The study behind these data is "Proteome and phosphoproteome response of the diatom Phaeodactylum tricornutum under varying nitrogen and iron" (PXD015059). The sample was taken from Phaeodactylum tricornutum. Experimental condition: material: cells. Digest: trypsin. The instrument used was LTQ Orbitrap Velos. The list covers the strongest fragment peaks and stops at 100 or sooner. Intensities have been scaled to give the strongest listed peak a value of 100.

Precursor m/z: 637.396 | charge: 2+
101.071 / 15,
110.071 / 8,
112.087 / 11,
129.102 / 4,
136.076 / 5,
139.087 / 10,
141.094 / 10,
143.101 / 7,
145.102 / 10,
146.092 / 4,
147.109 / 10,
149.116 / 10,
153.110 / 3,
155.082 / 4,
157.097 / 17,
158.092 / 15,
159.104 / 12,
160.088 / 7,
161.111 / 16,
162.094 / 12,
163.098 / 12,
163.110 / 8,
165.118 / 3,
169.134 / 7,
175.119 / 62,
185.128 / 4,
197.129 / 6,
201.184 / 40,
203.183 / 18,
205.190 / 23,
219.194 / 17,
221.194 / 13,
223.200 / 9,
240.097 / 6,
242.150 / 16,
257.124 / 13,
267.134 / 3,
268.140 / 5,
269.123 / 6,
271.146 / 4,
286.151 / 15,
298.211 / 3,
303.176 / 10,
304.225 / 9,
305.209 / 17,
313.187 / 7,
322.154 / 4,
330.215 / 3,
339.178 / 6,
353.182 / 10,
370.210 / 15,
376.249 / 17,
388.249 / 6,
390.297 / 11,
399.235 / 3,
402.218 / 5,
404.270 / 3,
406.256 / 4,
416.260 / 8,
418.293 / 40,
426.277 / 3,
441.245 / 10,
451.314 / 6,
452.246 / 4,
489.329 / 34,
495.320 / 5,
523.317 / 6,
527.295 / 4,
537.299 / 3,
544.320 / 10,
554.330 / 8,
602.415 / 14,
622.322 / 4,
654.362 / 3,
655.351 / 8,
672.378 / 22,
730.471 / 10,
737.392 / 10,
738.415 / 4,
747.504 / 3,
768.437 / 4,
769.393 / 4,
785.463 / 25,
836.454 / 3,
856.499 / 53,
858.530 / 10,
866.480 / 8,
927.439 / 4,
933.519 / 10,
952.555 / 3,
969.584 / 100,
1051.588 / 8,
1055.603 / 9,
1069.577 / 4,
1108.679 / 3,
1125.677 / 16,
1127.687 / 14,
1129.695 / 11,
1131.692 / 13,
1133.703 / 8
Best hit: [+304.2054]-LAIQQIQR, 99%
Elemental formula: C49[13C]7H100N17[15N]O15 | Calculated mass: 1272.7821 Da | Intensity explained: 38% | Bond coverage: 7 of 7 | From protein: Photosystem II reaction center protein Y (psbY-A, A0T0G0) | Neutral mass: 1272.777 Da
Marked peaks: {"101.071": "Q immonium", "112.087": "R-NH3 immonium", "158.092": "y1-NH3", "175.119": "y1", "286.151": "y2-NH3", "303.176": "y2", "305.209": "whole tag", "313.187": "internal-AIQ", "370.210": "internal-IQQ", "390.297": "a1", "399.235": "y3-NH3", "416.260": "y3", "418.293": "b1", "441.245": "internal-AIQQ", "489.329": "b2", "527.295": "y4-NH3", "544.320": "y4", "602.415": "b3", "655.351": "y5-NH3", "672.378": "y5", "730.471": "b4", "768.437": "y6-NH3", "785.463": "y6", "856.499": "y7", "858.530": "b5"}